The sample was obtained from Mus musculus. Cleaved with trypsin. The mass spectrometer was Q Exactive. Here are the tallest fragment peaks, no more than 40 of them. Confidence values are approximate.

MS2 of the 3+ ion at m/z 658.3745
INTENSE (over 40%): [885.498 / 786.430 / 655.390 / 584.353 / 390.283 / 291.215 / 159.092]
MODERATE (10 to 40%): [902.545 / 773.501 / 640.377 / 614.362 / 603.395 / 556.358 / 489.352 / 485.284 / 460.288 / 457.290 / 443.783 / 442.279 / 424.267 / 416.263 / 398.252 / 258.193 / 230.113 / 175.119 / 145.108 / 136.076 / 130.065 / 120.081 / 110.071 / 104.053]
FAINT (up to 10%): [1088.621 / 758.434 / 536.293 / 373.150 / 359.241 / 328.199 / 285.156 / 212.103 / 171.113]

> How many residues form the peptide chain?
The peptide has 16 residues.

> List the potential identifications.
(itraq4)-SGPVVAMVWEGLNVVK(itraq4)
How sure: very high

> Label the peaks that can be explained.
104.053 -> Imm-M; 145.108 -> tag ion; 159.092 -> Imm-W; 171.113 -> int(VA); 285.156 -> int(GLN); 291.215 -> y1; 373.150 -> int(WEG); 390.283 -> y2; 457.290 -> a4; 485.284 -> b4; 489.352 -> y3; 556.358 -> a5; 584.353 -> b5; 603.395 -> y4; 655.390 -> b6; 758.434 -> a7; 773.501 -> y6; 786.430 -> b7; 885.498 -> b8; 902.545 -> y7; 1088.621 -> y8

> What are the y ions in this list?
y1, y2, y3, y4, y6, y7 and y8.

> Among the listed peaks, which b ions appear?
b4, b5, b6, b7 and b8.

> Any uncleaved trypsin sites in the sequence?
No missed sites.

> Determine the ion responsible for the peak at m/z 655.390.
It is b6 at m/z 655.390: the first 6 residues (SGPVVA), charge 1+.